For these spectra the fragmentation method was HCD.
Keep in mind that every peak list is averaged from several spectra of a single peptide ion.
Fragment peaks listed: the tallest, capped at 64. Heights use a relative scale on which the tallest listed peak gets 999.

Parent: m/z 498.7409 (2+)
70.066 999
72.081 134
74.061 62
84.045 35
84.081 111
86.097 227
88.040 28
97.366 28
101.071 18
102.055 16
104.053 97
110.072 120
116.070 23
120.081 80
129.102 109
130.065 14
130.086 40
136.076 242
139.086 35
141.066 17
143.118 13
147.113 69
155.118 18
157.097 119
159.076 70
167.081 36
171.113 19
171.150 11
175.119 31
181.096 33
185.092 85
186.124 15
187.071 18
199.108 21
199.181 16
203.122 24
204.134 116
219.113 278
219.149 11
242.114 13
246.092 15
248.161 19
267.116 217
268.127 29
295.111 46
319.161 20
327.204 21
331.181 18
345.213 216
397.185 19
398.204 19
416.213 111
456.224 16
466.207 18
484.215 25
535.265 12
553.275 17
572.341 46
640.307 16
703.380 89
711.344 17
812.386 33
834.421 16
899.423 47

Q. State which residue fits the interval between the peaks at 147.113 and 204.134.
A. gap=57.021; residue=glycine (G); residue mass=57.021

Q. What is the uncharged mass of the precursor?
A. The m/z less the proton mass (1.00728), all multiplied by 2, is 995.467 Da.

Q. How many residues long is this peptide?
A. It contains 10 residues.

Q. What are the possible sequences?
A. PSTASHPDGK (prob. 99%)

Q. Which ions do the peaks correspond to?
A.
147.113 y1
204.134 y2
319.161 y3
416.213 y4
553.275 y5
640.307 y6
711.344 y7
812.386 y8
899.423 y9
185.092 b2
129.102 y1-H2O
130.086 y1-NH3
186.124 y2-H2O
398.204 y4-H2O
535.265 y5-H2O
167.081 b2-H2O
268.127 b3-H2O
157.097 a2
141.066 internal AS-H2O
159.076 internal AS
397.185 internal TASH
70.066 immonium P
74.061 immonium T
84.081 immonium K-NH3
88.040 immonium D
110.072 immonium H

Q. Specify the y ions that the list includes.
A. y1, y2, y3, y4, y5, y6, y7, y8 and y9.

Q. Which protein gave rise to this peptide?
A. Fructose-1,6-bisphosphatase class 1 (fbp, P0A993), residues 260 to 269.

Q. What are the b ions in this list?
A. b2.

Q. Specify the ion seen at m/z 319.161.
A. The peak at m/z 319.161 is y3: the last 3 residues (DGK), charge 1+.